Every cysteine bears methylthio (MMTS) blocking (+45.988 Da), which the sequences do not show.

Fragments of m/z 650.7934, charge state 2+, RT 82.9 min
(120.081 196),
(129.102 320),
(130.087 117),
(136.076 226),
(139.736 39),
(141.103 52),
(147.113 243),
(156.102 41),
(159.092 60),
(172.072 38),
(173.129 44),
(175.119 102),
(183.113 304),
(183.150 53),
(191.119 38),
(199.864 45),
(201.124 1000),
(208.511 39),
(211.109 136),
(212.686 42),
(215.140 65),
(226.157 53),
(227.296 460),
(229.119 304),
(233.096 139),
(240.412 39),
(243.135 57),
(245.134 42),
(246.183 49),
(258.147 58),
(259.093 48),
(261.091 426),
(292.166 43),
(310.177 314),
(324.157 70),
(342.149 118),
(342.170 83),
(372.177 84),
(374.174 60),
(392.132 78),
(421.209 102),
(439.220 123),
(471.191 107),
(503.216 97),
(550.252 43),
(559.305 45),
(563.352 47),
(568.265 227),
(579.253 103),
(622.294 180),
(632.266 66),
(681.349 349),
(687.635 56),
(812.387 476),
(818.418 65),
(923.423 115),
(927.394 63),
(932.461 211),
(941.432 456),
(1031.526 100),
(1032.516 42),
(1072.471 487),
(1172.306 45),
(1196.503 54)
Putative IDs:
  EVMEMLEEYK (confidence 99%)
Matched intensity: 68% | Measured neutral mass: 1299.572 Da | Order taken from the database: E1-V2
Assignments:
201.124: a2
1072.471: y8
812.387: y6
941.432: y7
261.091: int. ME
681.349: y5
129.102: y1-H2O
310.177: y2
229.119: b2
147.113: y1
568.265: y4
136.076: Y immonium
233.096: int. ME-CO
211.109: b2-H2O
439.220: y3
342.149: b3-H2O
130.087: y1-NH3
923.423: y7-H2O
471.191: b4-H2O
421.209: y3-H2O
503.216: int. EMLE
372.177: int. LEE
392.132: int. MEM
215.140: int. LE-CO
374.174: int. EML
243.135: int. LE
259.093: int. EE
550.252: y4-H2O
292.166: y2-H2O
245.134: int. ML

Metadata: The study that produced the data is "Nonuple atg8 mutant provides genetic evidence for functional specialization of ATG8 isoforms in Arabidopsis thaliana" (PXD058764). Source organism: Arabidopsis thaliana. The sample: strain: Col-0; material: seedlings, 7-day-old; extract: streptavidin pull-down of biotinylated proteins, on-bead trypsin digest. The protease used was trypsin. Fragmentation by HCD; spectra measured on Orbitrap Exploris 480.